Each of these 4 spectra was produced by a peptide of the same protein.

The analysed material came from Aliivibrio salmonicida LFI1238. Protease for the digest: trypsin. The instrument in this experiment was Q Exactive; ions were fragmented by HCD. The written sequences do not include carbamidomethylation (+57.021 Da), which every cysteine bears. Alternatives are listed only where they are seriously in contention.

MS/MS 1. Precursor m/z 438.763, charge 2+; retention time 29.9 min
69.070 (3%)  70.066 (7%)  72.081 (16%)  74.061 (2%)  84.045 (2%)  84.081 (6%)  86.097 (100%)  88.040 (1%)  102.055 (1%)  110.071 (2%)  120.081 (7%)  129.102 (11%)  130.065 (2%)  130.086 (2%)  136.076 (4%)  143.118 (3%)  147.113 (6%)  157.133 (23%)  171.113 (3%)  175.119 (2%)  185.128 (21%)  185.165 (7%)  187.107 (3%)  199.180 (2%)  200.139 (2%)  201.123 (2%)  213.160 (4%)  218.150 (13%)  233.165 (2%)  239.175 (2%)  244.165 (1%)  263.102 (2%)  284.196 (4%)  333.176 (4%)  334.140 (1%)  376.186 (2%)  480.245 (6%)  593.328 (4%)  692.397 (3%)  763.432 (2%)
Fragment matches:
y1 +K 147.113
y2 +A 218.150
y3 +D 333.176
y4 +F 480.245
y5 +I 593.328
y6 +V 692.397
y7 +A 763.432
b2 +IA 185.128
b3 +V 284.196
y1-H2O 129.102
y1-NH3 130.086
y2-H2O 200.139
y2-NH3 201.123
a2 157.133
int(AV-CO) 143.118
int(AV) 171.113
int(VI-CO) 185.165
int(VI) 213.160
int(FD) 263.102
int(FDA) 334.140
int(IFD) 376.186
Imm-V 72.081
Imm-K-NH3 84.081
Imm-L/I 86.097
Imm-D 88.040
Imm-F 120.081
Candidate peptides: {"IAVIFDAK": "99%"}

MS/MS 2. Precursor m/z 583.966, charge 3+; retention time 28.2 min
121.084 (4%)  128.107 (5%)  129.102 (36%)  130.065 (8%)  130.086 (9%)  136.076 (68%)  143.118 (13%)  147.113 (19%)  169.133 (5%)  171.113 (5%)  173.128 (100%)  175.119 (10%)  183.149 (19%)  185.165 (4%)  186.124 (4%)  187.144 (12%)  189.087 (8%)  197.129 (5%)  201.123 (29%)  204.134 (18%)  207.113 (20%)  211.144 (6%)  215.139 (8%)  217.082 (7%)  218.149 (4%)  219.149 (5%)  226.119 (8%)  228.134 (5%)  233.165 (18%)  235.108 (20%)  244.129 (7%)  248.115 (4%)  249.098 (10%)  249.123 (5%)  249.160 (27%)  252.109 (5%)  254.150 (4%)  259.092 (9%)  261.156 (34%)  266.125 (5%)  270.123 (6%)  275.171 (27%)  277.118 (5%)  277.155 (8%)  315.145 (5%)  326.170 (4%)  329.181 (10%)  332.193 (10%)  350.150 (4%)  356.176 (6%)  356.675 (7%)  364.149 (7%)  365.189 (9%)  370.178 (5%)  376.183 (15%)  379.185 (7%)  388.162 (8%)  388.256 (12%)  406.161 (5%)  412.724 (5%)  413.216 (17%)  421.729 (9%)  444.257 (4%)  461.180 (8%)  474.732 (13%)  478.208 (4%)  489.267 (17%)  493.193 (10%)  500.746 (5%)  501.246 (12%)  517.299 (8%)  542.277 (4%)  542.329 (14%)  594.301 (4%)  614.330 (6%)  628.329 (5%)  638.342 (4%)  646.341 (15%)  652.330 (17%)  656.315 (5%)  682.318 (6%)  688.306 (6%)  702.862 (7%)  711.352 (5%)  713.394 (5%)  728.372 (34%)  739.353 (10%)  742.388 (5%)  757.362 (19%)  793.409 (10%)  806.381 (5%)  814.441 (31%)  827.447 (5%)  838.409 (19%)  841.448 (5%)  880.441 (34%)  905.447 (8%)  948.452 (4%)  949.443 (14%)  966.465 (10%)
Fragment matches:
y1 +K 147.113
y2 +G 204.134
y3 +A 275.171
y4 +I 388.256
y5 +E 517.299
y6 +E 646.341
y7 +F 793.409
y8 +S 880.441
b2 +YL 277.155
b4 +QH 542.277
b5 +N 656.315
b6 +T 757.362
b6^2+ 379.185
y1-H2O 129.102
y1-NH3 130.086
y2-H2O 186.124
y6-H2O 628.329
y13-H2O^2+ 728.372
b6-H2O 739.353
b6-H2O^2+ 370.178
a2 249.160
int(NTI) 329.181
int(SFE) 364.149
int(FEE) 406.161
int(SFEE) 493.193
Imm-Y 136.076
Candidate peptides: {"YLQHNTISFEEIAGK": "99%"}
Likely co-fragmented peptide: YSHIINPITGNPIANK, 3+, precursor 584.65. Ions: y2 261.156, y3 332.193, b3 388.162, b4 501.246, y5 542.329, b5 614.330, y7 713.394, y8 814.441

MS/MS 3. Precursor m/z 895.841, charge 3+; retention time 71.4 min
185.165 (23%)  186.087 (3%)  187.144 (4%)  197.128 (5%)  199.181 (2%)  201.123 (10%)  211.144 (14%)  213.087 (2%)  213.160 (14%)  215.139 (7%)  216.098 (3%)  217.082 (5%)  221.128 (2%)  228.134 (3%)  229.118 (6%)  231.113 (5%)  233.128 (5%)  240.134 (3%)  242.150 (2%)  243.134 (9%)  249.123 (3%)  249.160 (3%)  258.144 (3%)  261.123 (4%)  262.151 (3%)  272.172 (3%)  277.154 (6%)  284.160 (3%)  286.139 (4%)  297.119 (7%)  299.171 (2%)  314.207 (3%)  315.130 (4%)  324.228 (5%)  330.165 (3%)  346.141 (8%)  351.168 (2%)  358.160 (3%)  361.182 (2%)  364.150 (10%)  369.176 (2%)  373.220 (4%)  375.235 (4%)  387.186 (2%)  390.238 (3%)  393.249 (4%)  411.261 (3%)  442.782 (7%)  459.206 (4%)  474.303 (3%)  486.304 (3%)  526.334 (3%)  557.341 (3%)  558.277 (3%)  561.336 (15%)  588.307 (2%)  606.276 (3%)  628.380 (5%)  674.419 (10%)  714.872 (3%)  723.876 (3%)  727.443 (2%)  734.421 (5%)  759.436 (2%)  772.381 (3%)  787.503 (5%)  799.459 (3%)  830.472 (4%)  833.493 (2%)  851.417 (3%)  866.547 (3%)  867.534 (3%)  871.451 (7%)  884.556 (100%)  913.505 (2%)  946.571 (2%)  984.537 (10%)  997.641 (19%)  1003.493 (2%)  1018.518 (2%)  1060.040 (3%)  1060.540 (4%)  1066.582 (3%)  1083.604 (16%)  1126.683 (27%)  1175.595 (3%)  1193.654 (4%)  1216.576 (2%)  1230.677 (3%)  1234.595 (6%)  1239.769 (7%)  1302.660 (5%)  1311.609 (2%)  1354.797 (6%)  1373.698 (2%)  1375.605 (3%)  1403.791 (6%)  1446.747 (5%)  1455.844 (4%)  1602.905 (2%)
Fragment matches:
y2 +SR 262.151
y3 +L 375.235
y4 +V 474.303
y5 +S 561.336
y6 +I 674.419
y7 +L 787.503
y8 +P 884.556
y8^2+ 442.782
y9 +L 997.641
y10 +E 1126.683
y11 +I 1239.769
y12 +D 1354.797
y13 +T 1455.844
y14 +F 1602.905
b2 +LV 213.160
b3 +T 314.207
b5 +DE 558.277
b7 +KL 799.459
b8 +N 913.505
b9 +A 984.537
b10 +V 1083.604
b11 +F 1230.677
b13 +TD 1446.747
b13^2+ 723.876
y8-H2O 866.547
y8-NH3 867.534
b10-NH3 1066.582
b13-H2O^2+ 714.872
a2 185.165
int(NA) 186.087
int(VT) 201.123
int(LP) 211.144
int(IE-CO) 215.139
int(TD) 217.082
int(FT-CO) 221.128
int(LN) 228.134
int(DI) 229.118
int(FT-H2O) 231.113
int(EK-H2O) 240.134
int(IE) 243.134
int(FT) 249.123
int(EK) 258.144
int(LNA) 299.171
int(LPL) 324.228
int(TDI) 330.165
int(FTD-H2O) 346.141
int(DIE) 358.160
int(FTD) 364.150
int(PLIS) 411.261
int(TDIE) 459.206
Candidate peptides: {"LVTDEKLNAVFTDIELPLISVLSR": "99%"}

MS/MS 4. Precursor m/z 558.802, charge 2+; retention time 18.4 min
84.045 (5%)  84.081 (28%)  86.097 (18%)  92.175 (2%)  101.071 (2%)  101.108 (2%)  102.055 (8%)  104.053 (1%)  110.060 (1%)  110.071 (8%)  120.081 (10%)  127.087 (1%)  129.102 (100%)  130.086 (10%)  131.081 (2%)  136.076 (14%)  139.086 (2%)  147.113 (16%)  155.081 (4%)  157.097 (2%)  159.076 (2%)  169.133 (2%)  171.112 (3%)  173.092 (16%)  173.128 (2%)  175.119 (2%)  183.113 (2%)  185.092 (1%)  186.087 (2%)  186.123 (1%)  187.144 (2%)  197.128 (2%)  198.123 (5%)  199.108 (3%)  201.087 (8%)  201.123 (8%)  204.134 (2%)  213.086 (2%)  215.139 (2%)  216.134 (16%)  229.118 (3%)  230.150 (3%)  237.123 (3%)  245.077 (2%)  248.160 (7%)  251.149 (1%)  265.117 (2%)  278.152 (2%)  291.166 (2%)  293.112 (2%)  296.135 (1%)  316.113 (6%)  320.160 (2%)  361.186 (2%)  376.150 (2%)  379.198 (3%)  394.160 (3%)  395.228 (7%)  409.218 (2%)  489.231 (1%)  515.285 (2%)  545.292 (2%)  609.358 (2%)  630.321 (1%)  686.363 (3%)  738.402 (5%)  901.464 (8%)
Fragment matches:
y1 +K 147.113
y2 +T 248.160
y3 +F 395.228
y5 +TI 609.358
y6 +E 738.402
y7 +Y 901.464
y8^2+ +K 515.285
b2 +SK 216.134
b3 +Y 379.198
y1-H2O 129.102
y1-NH3 130.086
y2-H2O 230.150
b2-H2O 198.123
b2-NH3 199.108
b3-H2O 361.186
int(YET-H2O) 376.150
int(YET) 394.160
Imm-E-H2O 84.045
Imm-K-NH3 84.081
Imm-L/I 86.097
Imm-K 101.108
Imm-E 102.055
Imm-F 120.081
Imm-Y 136.076
Candidate peptides: {"SKYETIFTK": "99%"}

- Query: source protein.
  DNA polymerase I (polA, B6EPK8).

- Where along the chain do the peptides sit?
  IAVIFDAK (58-65), SKYETIFTK (333-341), YLQHNTISFEEIAGK (470-484), LVTDEKLNAVFTDIELPLISVLSR (521-544).

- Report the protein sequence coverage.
  The sequence coverage is 56 of 934 residues, equal to 6%.